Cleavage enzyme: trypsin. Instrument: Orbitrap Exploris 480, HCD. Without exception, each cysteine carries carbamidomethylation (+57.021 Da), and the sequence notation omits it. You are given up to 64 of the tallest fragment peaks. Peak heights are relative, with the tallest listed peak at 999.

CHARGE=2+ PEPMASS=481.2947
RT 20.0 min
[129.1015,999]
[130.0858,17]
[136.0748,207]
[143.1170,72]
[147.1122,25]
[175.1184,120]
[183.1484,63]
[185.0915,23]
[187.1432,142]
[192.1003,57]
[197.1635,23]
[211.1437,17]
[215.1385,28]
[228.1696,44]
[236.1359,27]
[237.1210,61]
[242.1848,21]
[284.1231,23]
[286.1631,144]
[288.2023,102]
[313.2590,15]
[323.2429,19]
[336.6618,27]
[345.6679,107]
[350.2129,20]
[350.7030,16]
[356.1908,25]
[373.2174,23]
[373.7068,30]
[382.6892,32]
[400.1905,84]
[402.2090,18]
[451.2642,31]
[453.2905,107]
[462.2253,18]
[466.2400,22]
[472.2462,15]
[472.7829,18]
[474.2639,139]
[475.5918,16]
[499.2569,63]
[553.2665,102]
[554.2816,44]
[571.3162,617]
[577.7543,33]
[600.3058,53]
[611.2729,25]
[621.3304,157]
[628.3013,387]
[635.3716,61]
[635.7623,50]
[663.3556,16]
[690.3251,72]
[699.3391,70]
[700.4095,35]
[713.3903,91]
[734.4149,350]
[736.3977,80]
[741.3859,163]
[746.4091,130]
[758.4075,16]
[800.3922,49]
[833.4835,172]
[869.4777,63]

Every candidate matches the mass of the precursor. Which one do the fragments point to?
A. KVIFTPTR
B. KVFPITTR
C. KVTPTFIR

Best fit: A
Compare the matched b and y ions: 7 for A, 4 for B and 5 for C.

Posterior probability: 0.99
Fragment matches:
175.1184	y1
373.2174	y3
474.2639	y4
621.3304	y5
734.4149	y6
833.4835	y7
228.1696	b2
356.1908	y3-17
211.1437	b2-17
323.2429	b3-18
313.2590	a3
472.7829	p-17^2+